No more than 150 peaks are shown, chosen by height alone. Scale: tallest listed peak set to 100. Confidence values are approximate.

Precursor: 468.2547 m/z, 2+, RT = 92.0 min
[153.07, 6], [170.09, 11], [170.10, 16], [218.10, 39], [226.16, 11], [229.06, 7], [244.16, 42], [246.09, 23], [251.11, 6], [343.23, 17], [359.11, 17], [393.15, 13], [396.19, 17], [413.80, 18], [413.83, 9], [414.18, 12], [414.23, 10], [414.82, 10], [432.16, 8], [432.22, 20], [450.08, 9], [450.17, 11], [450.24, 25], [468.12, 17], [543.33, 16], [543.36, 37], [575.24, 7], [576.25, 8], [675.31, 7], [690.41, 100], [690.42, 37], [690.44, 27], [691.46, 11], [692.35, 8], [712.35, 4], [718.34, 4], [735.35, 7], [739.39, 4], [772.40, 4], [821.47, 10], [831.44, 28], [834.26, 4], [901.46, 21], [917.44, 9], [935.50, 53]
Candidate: NMFSLVPK - 0.99
Calculated monoisotopic mass: 934.4946 Da | Error: +0.2 ppm | Bonds covered: 5 of 7 | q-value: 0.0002 | Measured neutral mass: 934.495 Da
Assigned peaks: a2 (218.10), y2-H2O (226.16), b2-NH3 (229.06), y2 (244.16), b2 (246.09), y3 (343.23), b3 (393.15), y5 (543.36), b5-NH3 (576.25), b6-NH3 (675.31), y6 (690.42), b6 (692.35), y7 (821.47)

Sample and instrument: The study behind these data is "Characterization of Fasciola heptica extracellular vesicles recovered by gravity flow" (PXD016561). Sample from Fasciola hepatica. Sample details: material: extracellular vesicles from excretory-secretory products; time: adult stage, 5 h culture; extract: gravity flow dialysis isolation. Peptides were generated by digestion with trypsin.